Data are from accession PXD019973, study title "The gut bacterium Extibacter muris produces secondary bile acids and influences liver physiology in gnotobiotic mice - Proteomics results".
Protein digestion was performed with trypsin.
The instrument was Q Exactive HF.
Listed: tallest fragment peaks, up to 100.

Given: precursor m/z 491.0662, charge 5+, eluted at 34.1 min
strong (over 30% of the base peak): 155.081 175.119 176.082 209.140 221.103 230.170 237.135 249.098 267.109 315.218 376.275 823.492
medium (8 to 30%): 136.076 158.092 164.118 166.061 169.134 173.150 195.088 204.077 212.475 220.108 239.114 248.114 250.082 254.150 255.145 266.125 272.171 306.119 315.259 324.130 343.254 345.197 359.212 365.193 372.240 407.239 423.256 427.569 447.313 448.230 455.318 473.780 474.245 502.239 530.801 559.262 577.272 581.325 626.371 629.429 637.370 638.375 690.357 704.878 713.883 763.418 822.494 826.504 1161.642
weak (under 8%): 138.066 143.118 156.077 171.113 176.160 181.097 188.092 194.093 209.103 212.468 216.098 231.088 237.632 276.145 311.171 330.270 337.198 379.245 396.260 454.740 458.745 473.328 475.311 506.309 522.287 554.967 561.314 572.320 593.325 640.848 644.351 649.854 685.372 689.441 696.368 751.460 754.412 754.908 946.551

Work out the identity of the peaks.
175.12 [y1 +R], 272.17 [y2 +P], 629.43 [y3 +K(+229.16)], 315.22 [y3^2+], 423.26 [y5^2+ +TD], 946.55 [y6 +T], 473.78 [y6^2+], 530.80 [y7^2+ +N], 1161.64 [y8 +T], 581.33 [y8^2+], 649.85 [y9^2+ +H], 685.37 [y10^2+ +A], 713.88 [y11^2+ +G], 763.42 [y12^2+ +V], 554.97 [y13^3+ +H], 267.11 [b2 +EH], 324.13 [b3 +G], 577.27 [b6 +PVG], 690.36 [b7 +L], 696.37 [b14^2+], 158.09 [y1-NH3], 255.15 [y2-NH3], 522.29 [y7-NH3^2+], 572.32 [y8-H2O^2+], 640.85 [y9-H2O^2+], 704.88 [y11-H2O^2+], 754.41 [y12-H2O^2+], 754.91 [y12-NH3^2+], 249.10 [b2-H2O], 306.12 [b3-H2O], 502.24 [b5-H2O], 559.26 [b6-H2O], 454.74 [b9-H2O^2+], 239.11 [a2], 254.15 [int. GPV], 266.13 [int. GAH], 311.17 [int. GPVG], 365.19 [int. HVGA], 407.24 [int. GLVH], 230.17 [whole tag]

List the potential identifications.
1. EHGPVGLVHVGAHTNTTDK(+229.16)PR | firm, 99%

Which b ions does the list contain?
b2, b3, b6, b7 and b14.

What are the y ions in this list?
y1, y2, y3, y5, y6, y7, y8, y9, y10, y11, y12 and y13.